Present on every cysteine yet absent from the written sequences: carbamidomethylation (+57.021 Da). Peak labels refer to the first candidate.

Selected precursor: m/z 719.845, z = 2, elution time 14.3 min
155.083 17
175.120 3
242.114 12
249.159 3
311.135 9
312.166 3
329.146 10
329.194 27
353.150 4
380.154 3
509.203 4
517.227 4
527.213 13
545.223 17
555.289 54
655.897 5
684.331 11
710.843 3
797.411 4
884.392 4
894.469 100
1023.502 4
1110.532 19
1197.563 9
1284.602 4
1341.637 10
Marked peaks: 175.120 y1; 329.194 y3; 555.289 y5; 684.331 y6; 797.411 y7; 894.469 y8; 1023.502 y9; 1110.532 y10; 1197.563 y11; 1284.602 y12; 1341.637 y13; 155.083 b2; 242.114 b3; 329.146 b4; 545.223 b6; 884.392 b9; 312.166 y3-NH3; 311.135 b4-H2O; 527.213 b6-H2O; 517.227 a6; 710.843 precursor-H2O²⁺
Call: PGSSSEPLEPEPGR
Est. probability: 0.99
Modified residues: none
Chemical formula: C60H95N17O24
Neutral mass: 1437.675 Da
Peptide ends: one end was not made by the enzyme

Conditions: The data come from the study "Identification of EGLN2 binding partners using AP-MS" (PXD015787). Origin (species): Homo sapiens. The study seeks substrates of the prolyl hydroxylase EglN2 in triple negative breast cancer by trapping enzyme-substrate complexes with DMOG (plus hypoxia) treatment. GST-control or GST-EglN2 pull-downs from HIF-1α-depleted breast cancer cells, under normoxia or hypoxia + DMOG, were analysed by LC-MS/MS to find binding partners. The proteins underwent trypsin digestion. Mass spectrometer Q Exactive, fragmentation HCD.